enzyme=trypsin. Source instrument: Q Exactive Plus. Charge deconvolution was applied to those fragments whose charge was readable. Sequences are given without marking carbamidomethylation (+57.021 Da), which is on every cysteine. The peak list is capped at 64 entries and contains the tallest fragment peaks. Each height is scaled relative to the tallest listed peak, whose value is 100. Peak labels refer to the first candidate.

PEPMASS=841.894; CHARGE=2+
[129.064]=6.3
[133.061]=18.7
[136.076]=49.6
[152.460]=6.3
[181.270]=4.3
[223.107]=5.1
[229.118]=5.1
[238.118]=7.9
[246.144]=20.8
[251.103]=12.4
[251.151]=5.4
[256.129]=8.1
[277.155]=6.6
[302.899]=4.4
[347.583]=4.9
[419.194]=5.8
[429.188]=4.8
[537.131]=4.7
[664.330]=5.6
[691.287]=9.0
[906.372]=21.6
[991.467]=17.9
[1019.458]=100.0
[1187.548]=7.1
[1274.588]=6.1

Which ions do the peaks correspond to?
133.061: y1+ +N | 246.144: y2+ +L | 664.330: y6+ | 129.064: b2+ +GA | 906.372: b8+ | 1019.458: b9+ +I | 1187.548: b11+ +PA | 1274.588: b12+ +S | 229.118: y2-NH3+ | 991.467: a9+ | 223.107: int SY-CO | 238.118: int PAS-H2O | 251.103: int SY | 251.151: int HI | 256.129: int PAS | 277.155: int YL | 419.194: int PASY | 429.188: int YQH | 136.076: immonium Y

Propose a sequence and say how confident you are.
GASDFYQHIPASYLN [99%]